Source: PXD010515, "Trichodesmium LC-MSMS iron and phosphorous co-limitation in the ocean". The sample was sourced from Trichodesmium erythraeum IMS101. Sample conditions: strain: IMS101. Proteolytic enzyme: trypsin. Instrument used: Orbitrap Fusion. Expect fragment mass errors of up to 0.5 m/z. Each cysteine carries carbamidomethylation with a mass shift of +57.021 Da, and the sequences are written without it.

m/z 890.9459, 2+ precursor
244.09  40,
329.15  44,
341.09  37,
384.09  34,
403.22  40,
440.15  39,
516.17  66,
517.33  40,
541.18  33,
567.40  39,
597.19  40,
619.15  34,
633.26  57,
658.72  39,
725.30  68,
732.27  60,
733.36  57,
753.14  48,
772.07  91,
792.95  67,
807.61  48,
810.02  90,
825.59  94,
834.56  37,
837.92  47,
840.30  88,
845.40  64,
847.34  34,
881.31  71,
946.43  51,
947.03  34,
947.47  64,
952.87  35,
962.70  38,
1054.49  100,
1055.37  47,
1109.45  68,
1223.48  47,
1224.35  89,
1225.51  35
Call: EGGLEQITLDHEVGQR, strong
Modifications: none; Elemental formula: C74H121N23O28; Calculated mass: 1779.8751 Da; Error: +1.2 ppm; Matched intensity: 18%; Bonds covered: 4 of 15; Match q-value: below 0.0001; Taxon: Trichodesmium erythraeum; Precursor neutral mass: 1779.877 Da
Annotation: 1054.49 y9; 840.30 y7; 725.30 y6; 1055.37 y9 13C; 244.09 b3; 597.19 b6-NH3 or b11++